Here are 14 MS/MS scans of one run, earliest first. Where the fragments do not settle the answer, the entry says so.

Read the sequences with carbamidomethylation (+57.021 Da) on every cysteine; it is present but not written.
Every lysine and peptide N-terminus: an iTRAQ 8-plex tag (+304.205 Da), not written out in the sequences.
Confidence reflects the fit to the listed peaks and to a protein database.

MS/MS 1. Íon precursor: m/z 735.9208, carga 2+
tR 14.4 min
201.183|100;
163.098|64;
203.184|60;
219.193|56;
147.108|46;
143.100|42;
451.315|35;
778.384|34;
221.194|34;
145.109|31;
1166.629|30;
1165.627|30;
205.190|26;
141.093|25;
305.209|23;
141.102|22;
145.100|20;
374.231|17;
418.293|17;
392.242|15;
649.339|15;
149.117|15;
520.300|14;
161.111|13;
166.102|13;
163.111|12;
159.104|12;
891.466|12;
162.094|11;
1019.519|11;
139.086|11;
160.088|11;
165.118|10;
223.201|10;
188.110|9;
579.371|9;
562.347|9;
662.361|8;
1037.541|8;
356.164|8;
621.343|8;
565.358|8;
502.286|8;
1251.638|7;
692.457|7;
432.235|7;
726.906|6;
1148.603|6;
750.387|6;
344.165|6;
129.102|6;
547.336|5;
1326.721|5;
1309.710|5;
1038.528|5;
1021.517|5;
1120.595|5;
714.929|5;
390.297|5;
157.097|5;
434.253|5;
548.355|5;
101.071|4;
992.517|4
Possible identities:
#1 SQEEIQK as its M+1 isotope, probability 99%
Assigned peaks:
mz,ion
101.071,Q immonium
305.209,cleaved tag
392.242,b1
451.315,y1
502.286,b2-H2O
520.300,b2
562.347,y2-NH3
579.371,y2
621.343,a3
649.339,b3
692.457,y3
726.906,precursor-NH3++
750.387,a4
778.384,b4
891.466,b5
1019.519,b6

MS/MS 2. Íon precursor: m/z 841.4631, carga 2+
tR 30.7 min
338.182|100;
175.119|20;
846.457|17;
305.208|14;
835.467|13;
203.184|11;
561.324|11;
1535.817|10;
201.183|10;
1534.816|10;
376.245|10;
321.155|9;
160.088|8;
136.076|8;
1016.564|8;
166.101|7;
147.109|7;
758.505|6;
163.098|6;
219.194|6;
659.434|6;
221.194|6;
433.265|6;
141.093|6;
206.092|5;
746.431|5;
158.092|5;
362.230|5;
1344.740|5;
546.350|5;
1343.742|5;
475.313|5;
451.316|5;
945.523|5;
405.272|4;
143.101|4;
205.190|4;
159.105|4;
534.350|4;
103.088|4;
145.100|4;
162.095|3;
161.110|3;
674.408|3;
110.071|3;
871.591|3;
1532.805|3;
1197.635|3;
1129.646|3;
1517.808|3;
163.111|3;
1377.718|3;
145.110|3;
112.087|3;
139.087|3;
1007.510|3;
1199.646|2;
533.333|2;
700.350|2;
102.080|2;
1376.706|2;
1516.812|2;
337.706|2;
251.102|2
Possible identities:
#1 GAQLGDVAIVDYR as its M+1 isotope, probability 99%
Assigned peaks:
mz,ion
112.087,R-NH3 immonium
136.076,Y immonium
158.092,y1-NH3
175.119,y1
321.155,y2-NH3
338.182,y2
362.230,b1
405.272,a2
433.265,b2
533.333,a3
561.324,b3
674.408,b4
835.467,y7
846.457,b6
945.523,b7
1007.510,y9
1016.564,b8
1129.646,b9
1343.742,b11
1344.740,b11 isotope

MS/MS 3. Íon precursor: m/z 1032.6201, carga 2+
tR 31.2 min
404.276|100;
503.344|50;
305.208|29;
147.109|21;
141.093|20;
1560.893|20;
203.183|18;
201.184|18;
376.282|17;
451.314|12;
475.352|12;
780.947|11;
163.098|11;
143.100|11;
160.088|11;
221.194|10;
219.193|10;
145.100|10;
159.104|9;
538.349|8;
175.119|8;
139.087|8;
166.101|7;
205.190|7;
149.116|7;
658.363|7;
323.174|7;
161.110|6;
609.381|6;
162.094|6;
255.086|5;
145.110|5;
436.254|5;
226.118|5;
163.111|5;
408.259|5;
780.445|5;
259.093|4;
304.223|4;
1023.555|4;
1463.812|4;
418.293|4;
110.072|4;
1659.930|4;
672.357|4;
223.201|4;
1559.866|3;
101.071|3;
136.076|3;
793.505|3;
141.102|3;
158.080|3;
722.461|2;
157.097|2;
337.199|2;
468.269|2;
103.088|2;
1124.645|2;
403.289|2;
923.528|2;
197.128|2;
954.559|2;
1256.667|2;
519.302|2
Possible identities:
#1 VVPPQITTEALASK as its M+2 isotope, probability 80%
#2 VVPPQ[+0.9840]ITTEALASK as its M+1 isotope, probability 20%
Assigned peaks, taking the likeliest candidate:
mz,ion
101.071,Q immonium
305.208,cleaved tag
376.282,a1
404.276,b1
436.254,int(PPQI)
451.314,y1
475.352,a2
503.344,b2
538.349,y2
609.381,y3
722.461,y4
780.445,y12++
780.947,y12++ isotope
793.505,y5
1124.645,y8
1559.866,y12

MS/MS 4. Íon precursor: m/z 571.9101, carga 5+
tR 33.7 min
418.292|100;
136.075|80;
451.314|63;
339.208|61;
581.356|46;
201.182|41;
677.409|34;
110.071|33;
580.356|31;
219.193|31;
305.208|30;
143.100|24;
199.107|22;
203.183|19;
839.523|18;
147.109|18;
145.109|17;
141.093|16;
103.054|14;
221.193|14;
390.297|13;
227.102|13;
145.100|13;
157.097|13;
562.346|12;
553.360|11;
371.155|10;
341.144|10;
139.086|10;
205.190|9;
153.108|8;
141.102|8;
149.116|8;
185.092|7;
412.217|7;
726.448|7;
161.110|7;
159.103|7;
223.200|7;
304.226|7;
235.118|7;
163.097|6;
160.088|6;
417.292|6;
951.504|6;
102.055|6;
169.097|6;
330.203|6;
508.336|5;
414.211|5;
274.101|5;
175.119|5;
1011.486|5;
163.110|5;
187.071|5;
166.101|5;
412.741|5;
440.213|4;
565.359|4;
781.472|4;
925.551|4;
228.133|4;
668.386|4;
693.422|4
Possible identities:
#1 IYPSGEVQYLHPADGVFPEK as its M+1 isotope, probability 85%
Assigned peaks:
mz,ion
102.055,E immonium
110.071,H immonium
136.075,Y immonium
141.102,int(PA-CO)
157.097,int(GV)
169.097,int(PA)
185.092,int(PS)
187.071,int(GE)
199.107,int(PE-CO)
227.102,int(PE)
228.133,int(VQ)
235.118,int(HP)
274.101,int(SGE)
305.208,cleaved tag
330.203,y3-H2O++
339.208,y3++
341.144,int(PADG)
371.155,int(PSGE)
390.297,a1
412.741,y4++
414.211,int(YLH)
418.292,b1
440.213,int(PADGV)
451.314,y1
553.360,a2
562.346,y2-H2O
580.356,y2
581.356,b2
677.409,y3
951.504,b6

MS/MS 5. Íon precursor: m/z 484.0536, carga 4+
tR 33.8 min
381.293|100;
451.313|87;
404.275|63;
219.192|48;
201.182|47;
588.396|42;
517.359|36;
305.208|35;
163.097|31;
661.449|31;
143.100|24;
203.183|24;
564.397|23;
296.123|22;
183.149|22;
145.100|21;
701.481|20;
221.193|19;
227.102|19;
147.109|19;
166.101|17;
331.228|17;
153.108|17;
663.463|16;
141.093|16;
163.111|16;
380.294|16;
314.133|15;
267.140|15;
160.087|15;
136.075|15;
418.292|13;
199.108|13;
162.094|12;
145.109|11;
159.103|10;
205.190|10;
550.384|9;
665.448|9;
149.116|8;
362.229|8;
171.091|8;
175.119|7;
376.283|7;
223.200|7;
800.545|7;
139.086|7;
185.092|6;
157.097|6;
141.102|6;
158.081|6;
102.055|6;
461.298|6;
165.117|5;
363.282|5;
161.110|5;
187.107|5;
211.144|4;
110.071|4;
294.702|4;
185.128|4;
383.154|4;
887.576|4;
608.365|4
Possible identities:
#1 VIAIVSPESAPIK as its M+1 isotope, probability 99%
Assigned peaks:
mz,ion
102.055,E immonium
296.123,int(SPE-H2O)
305.208,cleaved tag
314.133,int(SPE)
331.228,y3++
376.283,a1
404.275,b1
451.313,y1
517.359,b2
564.397,y2
588.396,b3
661.449,y3
701.481,b4
800.545,b5
887.576,b6

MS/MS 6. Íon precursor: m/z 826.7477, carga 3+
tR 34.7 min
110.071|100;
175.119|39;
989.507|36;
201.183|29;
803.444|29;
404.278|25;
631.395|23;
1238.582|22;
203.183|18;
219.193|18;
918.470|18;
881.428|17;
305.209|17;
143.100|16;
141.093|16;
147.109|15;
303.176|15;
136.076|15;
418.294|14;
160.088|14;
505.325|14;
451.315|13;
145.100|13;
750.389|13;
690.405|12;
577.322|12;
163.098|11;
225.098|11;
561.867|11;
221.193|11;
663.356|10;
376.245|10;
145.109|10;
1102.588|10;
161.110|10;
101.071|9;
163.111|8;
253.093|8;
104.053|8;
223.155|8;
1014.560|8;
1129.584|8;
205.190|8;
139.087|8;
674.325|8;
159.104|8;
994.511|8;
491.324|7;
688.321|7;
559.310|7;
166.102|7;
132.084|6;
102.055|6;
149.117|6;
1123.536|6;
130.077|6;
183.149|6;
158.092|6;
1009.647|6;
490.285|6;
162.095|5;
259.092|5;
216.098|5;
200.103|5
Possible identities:
#1 VSGDSMIEDHIADGDLVIMR as its M+1 isotope, probability 99%
Assigned peaks:
mz,ion
102.055,E immonium
104.053,M immonium
110.071,H immonium
158.092,y1-NH3
175.119,y1
225.098,int(DH-CO)
253.093,int(DH)
305.209,cleaved tag
404.278,b1
631.395,y5
663.356,b4
688.321,b10++
750.389,b5
803.444,y7
881.428,b6
918.470,y8
989.507,y9
994.511,b7
1102.588,y10
1238.582,b9

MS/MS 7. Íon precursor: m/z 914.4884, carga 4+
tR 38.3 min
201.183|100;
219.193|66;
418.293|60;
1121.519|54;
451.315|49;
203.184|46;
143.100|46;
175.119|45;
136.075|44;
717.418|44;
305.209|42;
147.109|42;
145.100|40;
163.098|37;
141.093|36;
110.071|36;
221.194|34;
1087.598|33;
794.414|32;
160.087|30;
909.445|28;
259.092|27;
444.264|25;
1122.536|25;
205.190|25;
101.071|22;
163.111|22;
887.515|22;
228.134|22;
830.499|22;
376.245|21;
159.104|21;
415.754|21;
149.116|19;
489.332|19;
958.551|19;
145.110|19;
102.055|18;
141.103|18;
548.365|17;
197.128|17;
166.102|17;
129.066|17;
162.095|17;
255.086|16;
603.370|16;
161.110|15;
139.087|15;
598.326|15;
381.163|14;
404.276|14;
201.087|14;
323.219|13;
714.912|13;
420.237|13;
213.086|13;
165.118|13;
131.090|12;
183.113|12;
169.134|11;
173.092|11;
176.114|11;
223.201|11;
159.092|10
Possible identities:
#1 LANNLGAELNLTAEEEIKPN[+0.9840]DYQNLTR as its M+2 isotope, probability 85%
Assigned peaks:
mz,ion
101.071,Q immonium
102.055,E immonium
136.075,Y immonium
175.119,y1
305.209,cleaved tag
418.293,b1
489.332,b2
603.370,b3
717.418,b4
794.414,y6
830.499,b5
887.515,b6
909.445,y7
958.551,b7
1087.598,b8
1121.519,y9

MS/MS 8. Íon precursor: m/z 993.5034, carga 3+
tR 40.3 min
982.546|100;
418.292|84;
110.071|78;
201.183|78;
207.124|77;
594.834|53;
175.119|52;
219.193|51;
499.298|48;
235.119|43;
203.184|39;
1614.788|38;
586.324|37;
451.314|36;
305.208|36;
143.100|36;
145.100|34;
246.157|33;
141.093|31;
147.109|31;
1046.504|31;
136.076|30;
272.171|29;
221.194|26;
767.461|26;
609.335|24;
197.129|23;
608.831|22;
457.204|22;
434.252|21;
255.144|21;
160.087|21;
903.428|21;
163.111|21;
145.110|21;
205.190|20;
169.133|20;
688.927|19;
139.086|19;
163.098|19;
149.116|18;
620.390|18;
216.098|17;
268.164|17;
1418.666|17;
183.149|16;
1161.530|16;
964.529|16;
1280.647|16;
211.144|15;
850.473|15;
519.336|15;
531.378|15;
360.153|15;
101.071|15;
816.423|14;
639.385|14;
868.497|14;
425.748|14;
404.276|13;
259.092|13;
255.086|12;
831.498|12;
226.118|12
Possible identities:
#1 LTTFTNPHFPVAWDTETTDLNPR as its M+1 isotope, probability 99%
Assigned peaks:
mz,ion
110.071,H immonium
175.119,y1
255.144,y2-NH3
268.164,int(PVA)
272.171,y2
418.292,b1
499.298,y4
519.336,b2
608.831,b8++
609.335,b8++ isotope
620.390,b3
767.461,b4
816.423,y7
868.497,b5
964.529,b6-H2O
982.546,b6
1046.504,y9
1161.530,y10
1418.666,y12
1614.788,y14

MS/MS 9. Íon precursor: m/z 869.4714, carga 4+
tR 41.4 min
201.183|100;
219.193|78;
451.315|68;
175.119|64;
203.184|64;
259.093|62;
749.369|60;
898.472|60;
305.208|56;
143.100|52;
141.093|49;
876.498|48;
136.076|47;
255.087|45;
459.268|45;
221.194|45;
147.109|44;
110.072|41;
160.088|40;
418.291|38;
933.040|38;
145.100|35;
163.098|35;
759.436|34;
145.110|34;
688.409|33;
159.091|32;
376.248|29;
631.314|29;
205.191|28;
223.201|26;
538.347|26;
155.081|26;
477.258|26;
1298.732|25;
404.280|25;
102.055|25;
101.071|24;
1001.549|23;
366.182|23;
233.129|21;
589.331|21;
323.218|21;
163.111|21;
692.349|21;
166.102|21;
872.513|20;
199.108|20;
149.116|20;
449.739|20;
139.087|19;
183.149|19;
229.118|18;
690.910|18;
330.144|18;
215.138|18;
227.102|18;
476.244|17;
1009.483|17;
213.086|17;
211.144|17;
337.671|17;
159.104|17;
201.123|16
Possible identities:
#1 GDNTGPYSASM[+15.9949]ILKDPTVEIAVLETAR as its M+2 isotope, probability 99%
Assigned peaks:
mz,ion
102.055,E immonium
136.076,Y immonium
175.119,y1
476.244,y4
477.258,b2
589.331,y5
688.409,y6
692.349,b4
749.369,b5
759.436,y7
872.513,y8
876.498,y21+++
1001.549,y9
1009.483,b7
1298.732,y12

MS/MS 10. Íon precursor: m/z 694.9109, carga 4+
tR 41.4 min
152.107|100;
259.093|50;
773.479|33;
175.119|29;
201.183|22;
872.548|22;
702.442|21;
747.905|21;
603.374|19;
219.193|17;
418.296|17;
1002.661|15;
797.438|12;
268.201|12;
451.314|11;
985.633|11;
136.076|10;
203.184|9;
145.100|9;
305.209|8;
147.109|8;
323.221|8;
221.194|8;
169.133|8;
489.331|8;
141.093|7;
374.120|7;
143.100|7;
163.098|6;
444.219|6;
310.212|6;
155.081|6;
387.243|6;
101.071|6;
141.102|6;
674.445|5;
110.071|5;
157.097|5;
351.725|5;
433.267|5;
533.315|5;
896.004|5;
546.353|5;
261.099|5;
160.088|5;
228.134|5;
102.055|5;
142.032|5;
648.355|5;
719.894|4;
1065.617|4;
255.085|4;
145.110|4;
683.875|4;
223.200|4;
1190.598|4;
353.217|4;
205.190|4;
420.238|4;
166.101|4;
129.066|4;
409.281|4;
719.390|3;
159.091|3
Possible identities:
#1 LAGGVAVIKVGAATETEM[+15.9949]K as its M+3 isotope, probability 99%
Assigned peaks:
mz,ion
102.055,E immonium
228.134,int(GVA)
305.209,cleaved tag
418.296,b1
451.314,y1
489.331,b2
546.353,b3
603.374,b4
674.445,a5
702.442,b5
773.479,b6
872.548,b7
985.633,b8

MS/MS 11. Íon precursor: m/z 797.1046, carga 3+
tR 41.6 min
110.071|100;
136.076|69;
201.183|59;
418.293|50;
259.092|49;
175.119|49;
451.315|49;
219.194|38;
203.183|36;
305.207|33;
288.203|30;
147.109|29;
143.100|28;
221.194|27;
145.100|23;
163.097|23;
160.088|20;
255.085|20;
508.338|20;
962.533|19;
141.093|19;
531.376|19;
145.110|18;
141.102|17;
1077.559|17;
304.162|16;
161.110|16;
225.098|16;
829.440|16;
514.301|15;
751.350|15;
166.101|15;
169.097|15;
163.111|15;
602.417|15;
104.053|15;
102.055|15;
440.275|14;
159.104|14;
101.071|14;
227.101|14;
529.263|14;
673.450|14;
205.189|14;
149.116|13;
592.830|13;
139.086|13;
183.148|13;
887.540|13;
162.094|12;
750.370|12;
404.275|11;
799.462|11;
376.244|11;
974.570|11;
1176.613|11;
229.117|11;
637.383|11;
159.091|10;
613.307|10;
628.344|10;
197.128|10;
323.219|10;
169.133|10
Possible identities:
#1 LLAAVDSHTVDYTALPELR as its M+1 isotope, probability 99%
Assigned peaks:
mz,ion
102.055,E immonium
110.071,H immonium
136.076,Y immonium
175.119,y1
288.203,y2
418.293,b1
514.301,y4
531.376,b2
602.417,b3
673.450,b4
799.462,y7
887.540,b6
962.533,y8
974.570,b7
1077.559,y9
1176.613,y10

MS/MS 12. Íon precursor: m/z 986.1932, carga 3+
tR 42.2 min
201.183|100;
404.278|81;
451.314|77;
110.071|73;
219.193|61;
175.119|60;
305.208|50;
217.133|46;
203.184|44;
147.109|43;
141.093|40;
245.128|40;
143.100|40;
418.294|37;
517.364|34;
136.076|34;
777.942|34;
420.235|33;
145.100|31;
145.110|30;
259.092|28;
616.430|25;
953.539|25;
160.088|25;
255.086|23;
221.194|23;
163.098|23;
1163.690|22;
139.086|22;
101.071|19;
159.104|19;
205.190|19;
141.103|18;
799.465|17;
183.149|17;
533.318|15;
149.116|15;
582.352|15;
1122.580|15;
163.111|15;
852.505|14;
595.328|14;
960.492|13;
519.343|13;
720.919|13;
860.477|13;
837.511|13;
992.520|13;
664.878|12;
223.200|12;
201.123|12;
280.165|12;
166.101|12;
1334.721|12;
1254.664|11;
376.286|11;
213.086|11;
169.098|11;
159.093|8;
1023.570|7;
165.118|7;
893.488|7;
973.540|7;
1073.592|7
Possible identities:
#1 VIVLNDDFNTFDHVAN[+0.9840]CLIK, probability 55%
Assigned peaks:
mz,ion
110.071,H immonium
305.208,cleaved tag
376.286,a1
404.278,b1
451.314,y1
517.364,b2
616.430,b3
837.511,y4
1023.570,y6
1334.721,b9

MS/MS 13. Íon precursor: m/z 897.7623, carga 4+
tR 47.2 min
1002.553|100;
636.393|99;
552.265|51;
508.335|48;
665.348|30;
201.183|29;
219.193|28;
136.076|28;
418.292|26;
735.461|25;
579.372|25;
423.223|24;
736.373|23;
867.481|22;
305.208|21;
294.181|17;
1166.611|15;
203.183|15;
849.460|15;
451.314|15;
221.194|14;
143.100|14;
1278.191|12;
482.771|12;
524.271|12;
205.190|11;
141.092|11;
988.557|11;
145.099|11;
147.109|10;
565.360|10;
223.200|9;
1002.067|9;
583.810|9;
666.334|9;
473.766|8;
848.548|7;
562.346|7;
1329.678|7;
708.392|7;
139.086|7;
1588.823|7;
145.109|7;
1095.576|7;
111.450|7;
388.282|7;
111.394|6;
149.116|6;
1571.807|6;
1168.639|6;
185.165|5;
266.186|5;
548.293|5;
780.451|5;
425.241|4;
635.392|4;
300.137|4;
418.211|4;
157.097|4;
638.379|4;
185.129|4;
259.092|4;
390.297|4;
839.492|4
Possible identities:
#1 VADEDKEIFGKSEIEYEIQK as its M+1 isotope, probability 55%
#2 FTLNIRGDVQEVKTAMAAGIEAVNK, probability 15%
Assigned peaks, taking the likeliest candidate:
mz,ion
136.076,Y immonium
451.314,y1
548.293,y6-H2O++
562.346,a3
579.372,y2

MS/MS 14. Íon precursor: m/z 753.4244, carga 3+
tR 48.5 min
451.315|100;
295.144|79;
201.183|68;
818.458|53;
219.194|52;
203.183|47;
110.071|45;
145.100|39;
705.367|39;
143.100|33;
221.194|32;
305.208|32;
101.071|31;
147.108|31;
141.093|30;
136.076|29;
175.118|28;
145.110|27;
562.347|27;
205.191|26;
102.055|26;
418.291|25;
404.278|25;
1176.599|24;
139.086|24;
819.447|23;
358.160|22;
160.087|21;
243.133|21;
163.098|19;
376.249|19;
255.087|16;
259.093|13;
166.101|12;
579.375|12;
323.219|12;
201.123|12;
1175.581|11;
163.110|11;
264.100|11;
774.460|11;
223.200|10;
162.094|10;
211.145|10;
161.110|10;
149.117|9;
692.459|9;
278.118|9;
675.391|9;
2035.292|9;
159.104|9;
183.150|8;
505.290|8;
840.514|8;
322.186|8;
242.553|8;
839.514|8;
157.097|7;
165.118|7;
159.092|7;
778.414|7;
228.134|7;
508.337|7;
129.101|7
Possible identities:
#1 AEEAIIEDLEFLQK as its M+2 isotope, probability 99%
Assigned peaks:
mz,ion
101.071,Q immonium
102.055,E immonium
376.249,b1
451.315,y1
505.290,b2
562.347,y2-NH3
579.375,y2
692.459,y3
705.367,b4
818.458,b5
839.514,y4
840.514,y4 isotope

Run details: Material from Microcystis aeruginosa was analysed. Experimental condition: strain: FACHB-905; material: cells; medium: BG-11 with varied phosphorus; time: 7 days; mixed conditions: phosphorus 5.4 mg/L (2 replicates), 0.054 mg/L (3 replicates), 0 mg/L (3 replicates); fraction: SCX fraction 9. enzyme=trypsin. MS2 spectra: HCD, acquired on Q Exactive HF.